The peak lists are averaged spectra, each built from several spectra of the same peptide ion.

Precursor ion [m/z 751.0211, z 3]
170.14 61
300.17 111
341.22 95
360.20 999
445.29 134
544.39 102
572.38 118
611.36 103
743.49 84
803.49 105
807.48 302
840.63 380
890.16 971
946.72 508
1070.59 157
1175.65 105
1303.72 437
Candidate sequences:
#1 DPFLVESC(+57.02)PHVYFVGNQDK | 90%
Elemental formula: C102H147N25O31S | Bond coverage: 5 of 18
Marked peaks:
| m/z | ion |
|---|---|
| 807.48 | y7 |
| 1303.72 | y11 |
| 840.63 | y14^2 |
| 890.16 | y15^2 |
| 946.72 | y16^2 |
| 360.20 | b3 |
| 572.38 | b5 |
| 445.29 | a4 |
| 544.39 | y5-NH3 or a5 |

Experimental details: Species sampled: Zea mays. Frag. method: HCD. Fragment m/z values are accurate only to about 0.5.